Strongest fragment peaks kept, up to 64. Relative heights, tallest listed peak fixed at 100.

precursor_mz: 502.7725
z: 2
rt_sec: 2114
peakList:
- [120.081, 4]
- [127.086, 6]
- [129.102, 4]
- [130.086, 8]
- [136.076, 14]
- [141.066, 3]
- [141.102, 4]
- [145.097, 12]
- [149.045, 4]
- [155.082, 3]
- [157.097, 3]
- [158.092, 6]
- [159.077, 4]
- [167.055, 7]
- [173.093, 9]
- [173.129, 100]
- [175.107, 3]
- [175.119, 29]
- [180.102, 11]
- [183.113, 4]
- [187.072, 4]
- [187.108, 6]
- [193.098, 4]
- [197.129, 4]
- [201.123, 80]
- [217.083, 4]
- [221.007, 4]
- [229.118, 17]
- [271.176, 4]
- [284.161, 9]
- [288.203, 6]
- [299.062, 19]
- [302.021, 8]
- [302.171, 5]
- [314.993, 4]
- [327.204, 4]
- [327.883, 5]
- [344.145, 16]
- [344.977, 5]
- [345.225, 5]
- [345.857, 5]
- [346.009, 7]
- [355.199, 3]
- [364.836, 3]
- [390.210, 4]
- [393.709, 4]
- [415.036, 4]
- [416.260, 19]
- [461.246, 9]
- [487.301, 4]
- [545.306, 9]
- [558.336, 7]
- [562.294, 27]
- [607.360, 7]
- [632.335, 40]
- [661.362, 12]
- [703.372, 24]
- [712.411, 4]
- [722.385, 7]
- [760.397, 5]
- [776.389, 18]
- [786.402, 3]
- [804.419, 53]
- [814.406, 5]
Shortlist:
1) SLTASEAGLR [firm, 99%]
Formula: C41H73N13O16
Monoisotopic mass: 1003.5298 Da
Precursor error: +0.6 ppm
Explained intensity: 60%
Bond coverage: 8 of 9
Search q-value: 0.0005
Organism: Salpingoeca rosetta
Precursor neutral mass: 1003.530 Da
Residues the ladder does not order: S1-L2
Annotation: 141.066 int. AS-18, 145.097 int. TA-28, 155.082 int. TA-18, 158.092 y1-17, 159.077 int. AS, 173.093 int. TA, 173.129 a2, 175.119 y1, 183.113 b2-18, 201.123 b2, 217.083 int. SE, 271.176 y2-17, 284.161 b3-18, 288.203 y2, 302.171 b3, 345.225 y3, 355.199 b4-18, 393.709 y8-18(2+), 416.260 y4, 545.306 y5, 632.335 y6, 703.372 y7, 786.402 y8-18, 804.419 y8

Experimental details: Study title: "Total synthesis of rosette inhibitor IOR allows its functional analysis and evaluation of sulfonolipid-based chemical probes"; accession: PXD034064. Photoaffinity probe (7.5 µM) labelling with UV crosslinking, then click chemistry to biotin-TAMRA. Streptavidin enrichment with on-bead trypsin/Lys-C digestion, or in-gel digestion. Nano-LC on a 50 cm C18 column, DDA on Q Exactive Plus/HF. Proteolysis was carried out with trypsin.